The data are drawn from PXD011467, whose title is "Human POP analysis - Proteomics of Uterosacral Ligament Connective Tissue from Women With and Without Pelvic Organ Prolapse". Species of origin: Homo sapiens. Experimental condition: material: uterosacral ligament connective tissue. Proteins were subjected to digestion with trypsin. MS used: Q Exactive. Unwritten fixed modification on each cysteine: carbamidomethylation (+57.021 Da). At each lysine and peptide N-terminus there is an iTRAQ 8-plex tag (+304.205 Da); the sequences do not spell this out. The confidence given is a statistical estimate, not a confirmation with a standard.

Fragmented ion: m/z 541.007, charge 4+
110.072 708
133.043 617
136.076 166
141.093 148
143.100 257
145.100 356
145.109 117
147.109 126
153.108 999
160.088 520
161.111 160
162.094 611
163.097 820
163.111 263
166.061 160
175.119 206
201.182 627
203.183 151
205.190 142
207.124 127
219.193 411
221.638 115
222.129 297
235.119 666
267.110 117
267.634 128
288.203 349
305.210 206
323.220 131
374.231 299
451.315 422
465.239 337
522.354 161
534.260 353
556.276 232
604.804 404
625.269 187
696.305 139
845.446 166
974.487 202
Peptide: CCAAADPHECYAK
Certainty: 99%
Also possible: n/a
Molecular formula: C76[13C]14H141N25[15N]2O28S3
Explained intensity: 31%
Cleavages seen: 9 of 12
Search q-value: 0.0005
Source protein: Albumin (ALB, P02768)
Position in protein: 384-396
Protein's organism: Homo sapiens
Measured neutral mass: 2159.999 Da
Stretches of unproven order: A4-D6, C10-Y11
Peak identities: 110.072 = immonium H | 133.043 = immonium C(cam) | 136.076 = immonium Y | 305.210 = cleaved tag | 451.315 = y1 | 465.239 = b1 | 522.354 = y2 | 556.276 = y6²⁺ | 604.804 = y7²⁺ | 625.269 = b2 | 696.305 = b3 | 845.446 = y4 | 974.487 = y5